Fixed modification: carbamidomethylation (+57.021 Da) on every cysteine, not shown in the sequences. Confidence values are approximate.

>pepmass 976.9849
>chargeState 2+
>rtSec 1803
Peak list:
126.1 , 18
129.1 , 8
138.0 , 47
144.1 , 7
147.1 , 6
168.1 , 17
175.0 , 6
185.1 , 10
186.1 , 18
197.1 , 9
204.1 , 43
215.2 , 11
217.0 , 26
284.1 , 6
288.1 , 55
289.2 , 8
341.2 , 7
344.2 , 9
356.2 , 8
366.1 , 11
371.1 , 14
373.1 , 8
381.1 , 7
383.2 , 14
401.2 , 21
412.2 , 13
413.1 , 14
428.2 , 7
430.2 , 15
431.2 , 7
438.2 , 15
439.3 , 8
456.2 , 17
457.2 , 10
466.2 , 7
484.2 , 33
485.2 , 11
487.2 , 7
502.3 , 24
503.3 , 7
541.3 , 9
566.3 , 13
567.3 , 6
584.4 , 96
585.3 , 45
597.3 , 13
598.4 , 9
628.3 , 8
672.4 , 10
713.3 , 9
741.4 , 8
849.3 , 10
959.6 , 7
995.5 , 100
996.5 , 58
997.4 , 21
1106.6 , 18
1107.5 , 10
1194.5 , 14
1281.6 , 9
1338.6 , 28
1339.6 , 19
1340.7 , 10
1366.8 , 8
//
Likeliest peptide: TN(deam)AITLGSAQPGQEPGPGEK
Match confidence: 0.98
Also possible: none in contention
Modified residues: deamidation on N2
Chemical formula: C82H133N23O32
Theoretical neutral mass: 1951.9487 Da
Precursor error: +3.4 ppm
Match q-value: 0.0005
Protein match: Ras-related protein Rab-25 (RAB25, A0A8D1TGJ8)
Residues: 187-206
Order not fixed by the main ion series: T1-N2, A9-Q10, P11-Q13, P17-E19
Explained peaks: y1-H2O = 129.1; y1 = 147.1; b2 = 217.0; b3 = 288.1; a4 = 373.1; b4-H2O = 383.2; b4 = 401.2; y4-H2O = 412.2; y4-NH3 = 413.1; y4 = 430.2; b5-H2O = 484.2; y5 = 487.2; b5 = 502.3; b5 isotope = 503.3; y6-H2O = 566.3; y6 = 584.4; y6 isotope = 585.3; b6-H2O = 597.3; b7 = 672.4; y7 = 713.3; b8-H2O = 741.4; y10 = 995.5; y10 isotope = 996.5; y12 = 1194.5; y13 = 1281.6; y14 = 1338.6; y14 isotope = 1339.6

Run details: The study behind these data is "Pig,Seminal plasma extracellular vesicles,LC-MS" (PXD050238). The sample was sourced from Sus scrofa domesticus. Sample conditions: strain: Yorkshire; material: seminal plasma extracellular vesicles; extract: ultracentrifugation-isolated vesicles, urea lysis, FASP trypsin digest. Protein digestion was performed with trypsin. Instrument: Orbitrap Fusion; fragmentation: HCD. Fragment tolerance: 0.5 m/z.